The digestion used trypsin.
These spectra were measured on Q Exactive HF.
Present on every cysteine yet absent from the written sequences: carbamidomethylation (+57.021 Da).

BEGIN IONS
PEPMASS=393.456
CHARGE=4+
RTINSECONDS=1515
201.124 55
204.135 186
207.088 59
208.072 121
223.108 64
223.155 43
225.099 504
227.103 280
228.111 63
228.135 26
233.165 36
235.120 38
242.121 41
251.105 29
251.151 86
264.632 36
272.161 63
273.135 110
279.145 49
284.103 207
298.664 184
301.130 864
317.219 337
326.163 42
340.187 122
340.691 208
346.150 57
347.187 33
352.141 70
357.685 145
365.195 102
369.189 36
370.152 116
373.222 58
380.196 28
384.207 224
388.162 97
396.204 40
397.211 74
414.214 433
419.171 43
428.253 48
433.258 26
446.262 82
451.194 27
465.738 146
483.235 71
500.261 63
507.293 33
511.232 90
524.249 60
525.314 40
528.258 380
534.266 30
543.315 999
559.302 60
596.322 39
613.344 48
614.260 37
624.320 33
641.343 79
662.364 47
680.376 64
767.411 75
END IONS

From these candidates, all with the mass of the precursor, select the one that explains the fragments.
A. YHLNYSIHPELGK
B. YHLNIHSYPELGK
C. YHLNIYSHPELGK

C, peptide YHLNIYSHPELGK. Matched b and y fragment ions: 11 for A, 12 for B and 15 for C.

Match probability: 0.99
Annotation: 204.135 (y2) | 207.088 (SH-H2O internal) | 223.108 (YS-CO internal) | 223.155 (HL-CO internal) | 225.099 (SH internal) | 227.103 (PE internal) | 228.135 (LN internal) | 235.120 (HP internal) | 251.105 (YS internal) | 251.151 (HL internal) | 264.632 (b4 2+) | 272.161 (y5 2+) | 273.135 (a2) | 301.130 (b2) | 317.219 (y3) | 340.187 (PEL internal) | 340.691 (y6 2+) | 365.195 (HLN internal) | 370.152 (YSH-H2O internal) | 384.207 (y7 2+) | 388.162 (YSH internal) | 396.204 (b3-H2O) | 397.211 (PELG internal) | 414.214 (b3) | 428.253 (y4-H2O) | 446.262 (y4) | 451.194 (SHPE internal) | 465.738 (y8 2+) | 500.261 (a4) | 511.232 (b4-NH3) | 528.258 (b4) | 543.315 (y5) | 613.344 (a5) | 624.320 (b5-NH3) | 641.343 (b5) | 662.364 (y6-H2O) | 680.376 (y6) | 767.411 (y7)